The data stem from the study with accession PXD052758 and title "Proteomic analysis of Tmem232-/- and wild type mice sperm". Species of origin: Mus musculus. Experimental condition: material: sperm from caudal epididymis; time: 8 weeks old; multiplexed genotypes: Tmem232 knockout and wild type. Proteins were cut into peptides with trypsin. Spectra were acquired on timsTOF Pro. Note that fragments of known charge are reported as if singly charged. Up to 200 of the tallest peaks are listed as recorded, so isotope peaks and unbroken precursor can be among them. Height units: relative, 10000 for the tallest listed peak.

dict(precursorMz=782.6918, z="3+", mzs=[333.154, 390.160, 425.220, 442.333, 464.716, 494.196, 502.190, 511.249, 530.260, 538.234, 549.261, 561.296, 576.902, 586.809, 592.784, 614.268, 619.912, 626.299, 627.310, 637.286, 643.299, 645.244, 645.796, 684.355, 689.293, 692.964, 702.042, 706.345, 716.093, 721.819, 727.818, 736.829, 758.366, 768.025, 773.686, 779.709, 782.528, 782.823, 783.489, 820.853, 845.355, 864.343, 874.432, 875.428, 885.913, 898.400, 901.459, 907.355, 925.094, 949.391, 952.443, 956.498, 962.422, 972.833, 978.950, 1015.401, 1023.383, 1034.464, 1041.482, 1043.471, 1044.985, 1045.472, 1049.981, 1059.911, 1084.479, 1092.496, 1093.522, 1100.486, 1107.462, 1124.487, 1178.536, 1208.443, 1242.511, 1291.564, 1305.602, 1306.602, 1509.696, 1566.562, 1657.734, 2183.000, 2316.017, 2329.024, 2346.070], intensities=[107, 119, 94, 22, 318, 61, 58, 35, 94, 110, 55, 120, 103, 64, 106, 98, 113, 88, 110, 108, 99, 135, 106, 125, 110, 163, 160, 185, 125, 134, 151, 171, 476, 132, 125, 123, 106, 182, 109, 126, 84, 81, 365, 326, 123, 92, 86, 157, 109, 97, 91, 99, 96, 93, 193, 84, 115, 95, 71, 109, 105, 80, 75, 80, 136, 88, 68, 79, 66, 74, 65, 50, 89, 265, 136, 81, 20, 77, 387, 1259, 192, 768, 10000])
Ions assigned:
874.432	y7
1305.602	y11
721.819	y12++
1657.734	y14
885.913	y15++
978.950	y16++
1043.471	y17++
2183.000	y18
390.160	b3
1041.482	b8
736.829	b12++
898.400	b15++
962.422	b16++
1100.486	b18++
1045.472	y9-NH3
820.853	y14-NH3++
1034.464	y17-H2O++
727.818	b12-H2O++
875.428	y7 isotope
1306.602	y11 isotope
Interpretation: YPEWLQSHQDSTPPEQFEK
ID confidence: highly likely, 90%
Modified residues: none; Precursor mass error: -2.8 ppm; Matched intensity: 19%; From protein: Peroxisomal biogenesis factor 19 (Pex19, Q8VCI5); Protein positions: 199-217; Observed mass: 2345.054 Da; Order not shown by the fragments: Q6-S7, Q9-T12, P13-E15, F17-E18